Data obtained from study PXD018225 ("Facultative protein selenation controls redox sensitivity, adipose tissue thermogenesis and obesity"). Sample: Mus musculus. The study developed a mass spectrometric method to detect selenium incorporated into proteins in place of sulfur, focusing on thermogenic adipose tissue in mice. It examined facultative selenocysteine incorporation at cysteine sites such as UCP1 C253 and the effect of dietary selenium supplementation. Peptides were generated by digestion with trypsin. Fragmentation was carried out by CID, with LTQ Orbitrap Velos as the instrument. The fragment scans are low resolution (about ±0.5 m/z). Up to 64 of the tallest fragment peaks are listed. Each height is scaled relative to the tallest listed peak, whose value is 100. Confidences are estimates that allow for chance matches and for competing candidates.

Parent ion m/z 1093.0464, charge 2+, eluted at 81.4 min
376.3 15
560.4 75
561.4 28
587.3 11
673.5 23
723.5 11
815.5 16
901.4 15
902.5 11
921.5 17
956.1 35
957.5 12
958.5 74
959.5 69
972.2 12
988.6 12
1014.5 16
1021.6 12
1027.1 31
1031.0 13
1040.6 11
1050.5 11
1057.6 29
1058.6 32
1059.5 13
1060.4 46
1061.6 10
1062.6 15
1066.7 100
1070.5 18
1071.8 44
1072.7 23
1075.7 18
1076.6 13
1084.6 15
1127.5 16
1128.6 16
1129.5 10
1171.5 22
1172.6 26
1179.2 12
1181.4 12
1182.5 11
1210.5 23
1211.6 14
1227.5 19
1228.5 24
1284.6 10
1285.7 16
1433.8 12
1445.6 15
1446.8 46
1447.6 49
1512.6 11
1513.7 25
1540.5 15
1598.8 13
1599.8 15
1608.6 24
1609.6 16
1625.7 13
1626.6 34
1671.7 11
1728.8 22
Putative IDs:
1. NETLGGTC(nem)LNVGC(nem)IPSK(tmt), probability 99%
Modifications: N-ethylmaleimide on C8, N-ethylmaleimide on C13 and a TMT 6/10/11-plex tag on K17
Calculated mass: 2184.0758 Da
Precursor mass error: +1.1 ppm
Bonds covered: 7 of 16
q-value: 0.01
From protein: Dihydrolipoyl dehydrogenase, mitochondrial (Dld, O08749)
Location: 73-89
Organism: Mus musculus
Neutral mass: 2184.078 Da
Assigned peaks: 376.3 (y1+); 560.4 (y3+); 673.5 (y4+); 958.5 (y6+); 1057.6 (y7+); 1171.5 (y8+); 1014.5 (b9+); 1128.6 (b10+); 1227.5 (b11+); 1284.6 (b12+); 1512.6 (b13+); 1625.7 (b14+); 1040.6 (y7-NH3+); 1027.1 (y16-H2O++); 1210.5 (b11-NH3+); 901.4 (b8+ or y5+); 561.4 (y3+ 13C); 1129.5 (b10+ 13C); 1211.6 (b11-NH3+ 13C)